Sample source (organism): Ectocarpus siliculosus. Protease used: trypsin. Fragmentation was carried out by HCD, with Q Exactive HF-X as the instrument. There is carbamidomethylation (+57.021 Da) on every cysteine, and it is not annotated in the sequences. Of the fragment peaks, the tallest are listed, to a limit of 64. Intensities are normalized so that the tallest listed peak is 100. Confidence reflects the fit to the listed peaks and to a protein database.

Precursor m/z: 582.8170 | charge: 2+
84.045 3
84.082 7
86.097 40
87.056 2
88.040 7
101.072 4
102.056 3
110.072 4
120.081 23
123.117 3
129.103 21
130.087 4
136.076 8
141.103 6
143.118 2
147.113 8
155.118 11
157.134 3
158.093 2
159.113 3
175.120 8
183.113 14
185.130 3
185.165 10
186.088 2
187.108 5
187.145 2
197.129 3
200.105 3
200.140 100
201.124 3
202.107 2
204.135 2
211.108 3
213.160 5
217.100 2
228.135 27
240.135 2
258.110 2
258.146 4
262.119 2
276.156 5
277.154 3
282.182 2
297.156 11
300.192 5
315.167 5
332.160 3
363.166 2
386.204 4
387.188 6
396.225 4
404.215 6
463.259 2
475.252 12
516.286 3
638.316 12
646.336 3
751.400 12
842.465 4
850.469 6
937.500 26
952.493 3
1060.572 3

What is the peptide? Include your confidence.
NISVLYAQEK
Probability correct: 0.99

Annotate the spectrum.
a2: 200.140
immonium L/I: 86.097
b2: 228.135
y8: 937.500
y1-18: 129.103
IS-18 internal: 183.113
y6: 751.400
y4: 475.252
y5: 638.316
b3-18: 297.156
VL-28 internal: 185.165
immonium Y: 136.076
y1: 147.113
immonium K-17: 84.082
y3-17: 387.188
y3: 404.215
y7: 850.469
VL internal: 213.160
ISV internal: 300.192
b3: 315.167
SV internal: 187.108
y2: 276.156
y2-18: 258.146
immonium Q: 101.072
y1-17: 130.087
y3-18: 386.204
b4-18: 396.225
SV-28 internal: 159.113
b2-17: 211.108
immonium E-18: 84.045
LY internal: 277.154
immonium E: 102.056
IS internal: 201.124
AQ internal: 200.105
a1: 87.056
YAQ internal: 363.166
QE internal: 258.110
ISV-18 internal: 282.182
SVLY internal: 463.259

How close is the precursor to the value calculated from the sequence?
The mass error is +0.7 ppm, as the calculated m/z is 582.8166.

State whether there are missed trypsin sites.
Zero.